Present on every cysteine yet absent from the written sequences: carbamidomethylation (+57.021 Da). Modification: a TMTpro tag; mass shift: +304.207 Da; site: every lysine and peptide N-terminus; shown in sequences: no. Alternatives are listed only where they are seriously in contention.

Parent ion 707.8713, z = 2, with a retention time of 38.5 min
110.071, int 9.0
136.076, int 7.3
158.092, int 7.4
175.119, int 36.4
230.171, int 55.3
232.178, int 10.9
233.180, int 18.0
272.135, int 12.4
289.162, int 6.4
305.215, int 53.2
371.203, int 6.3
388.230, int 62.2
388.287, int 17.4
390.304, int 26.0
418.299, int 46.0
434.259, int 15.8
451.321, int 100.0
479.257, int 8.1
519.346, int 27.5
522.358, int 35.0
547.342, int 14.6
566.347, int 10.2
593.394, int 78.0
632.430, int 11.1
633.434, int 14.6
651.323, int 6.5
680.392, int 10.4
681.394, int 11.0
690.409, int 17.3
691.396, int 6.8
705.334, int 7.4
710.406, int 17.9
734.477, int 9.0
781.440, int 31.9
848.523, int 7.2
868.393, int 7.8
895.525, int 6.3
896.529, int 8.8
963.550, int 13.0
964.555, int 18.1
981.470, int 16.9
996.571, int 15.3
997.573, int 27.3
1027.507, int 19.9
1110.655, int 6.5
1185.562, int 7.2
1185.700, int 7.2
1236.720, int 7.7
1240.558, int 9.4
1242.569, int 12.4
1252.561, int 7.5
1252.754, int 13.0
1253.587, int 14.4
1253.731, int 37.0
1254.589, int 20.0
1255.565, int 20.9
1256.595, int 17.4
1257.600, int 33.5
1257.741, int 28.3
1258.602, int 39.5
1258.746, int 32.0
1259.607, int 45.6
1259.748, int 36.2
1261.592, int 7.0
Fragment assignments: 175.119 [y1], 289.162 [y2], 388.230 [y3], 705.334 [y6], 868.393 [y7], 434.259 [b1], 547.342 [b2], 710.406 [b3], 781.440 [b4], 1027.507 [b6], 158.092 [y1-NH3], 272.135 [y2-NH3], 371.203 [y3-NH3], 519.346 [a2], 136.076 [Imm-Y], 305.215 [intact tag]
Best candidate: ELYAMDVNR
Confidence in the match: 0.99
PTMs: only the fixed ones
Formula: C55[13C]7H100N14[15N]2O19S
Share of listed intensity explained: 25%
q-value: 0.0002
From protein: Cordon-bleu protein-like 1 (COBLL1, Q53SF7)
Residues: 212-220

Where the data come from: Source organism: Homo sapiens. Sample conditions: material: cells. The digest was prepared with trypsin. Fragmentation was done with HCD.